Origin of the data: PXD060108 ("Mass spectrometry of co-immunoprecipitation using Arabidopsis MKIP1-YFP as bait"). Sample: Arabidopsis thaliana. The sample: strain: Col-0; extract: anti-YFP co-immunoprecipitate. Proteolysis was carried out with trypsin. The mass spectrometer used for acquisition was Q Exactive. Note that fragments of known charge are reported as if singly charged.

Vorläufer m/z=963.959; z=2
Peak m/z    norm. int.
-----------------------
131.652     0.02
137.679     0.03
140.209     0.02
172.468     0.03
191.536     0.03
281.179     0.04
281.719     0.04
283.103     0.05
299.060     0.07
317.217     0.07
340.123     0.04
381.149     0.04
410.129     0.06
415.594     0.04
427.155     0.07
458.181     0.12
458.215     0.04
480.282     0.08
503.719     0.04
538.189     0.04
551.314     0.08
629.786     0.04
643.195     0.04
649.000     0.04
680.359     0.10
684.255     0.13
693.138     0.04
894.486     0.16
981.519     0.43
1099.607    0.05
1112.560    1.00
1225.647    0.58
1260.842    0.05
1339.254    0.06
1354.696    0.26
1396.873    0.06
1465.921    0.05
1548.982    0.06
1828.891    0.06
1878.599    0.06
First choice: ENGGSQEIMSTLEAYGIK
Probability correct: 0.99
Mods: none
Molecular formula: C81H131N21O31S
Theoretical neutral mass: 1925.9041 Da
Bonds covered: 9 of 17
Order not fixed by the main ion series: E1-Q6, T11-L12, G16-K18
Peak identities: 283.10 -> b3-H2O; 317.22 -> y3; 340.12 -> b4-H2O; 427.16 -> b5-H2O; 480.28 -> y4; 551.31 -> y5; 680.36 -> y6; 684.26 -> b7-H2O; 894.49 -> y8; 981.52 -> y9; 1112.56 -> y10; 1225.65 -> y11; 1354.70 -> y12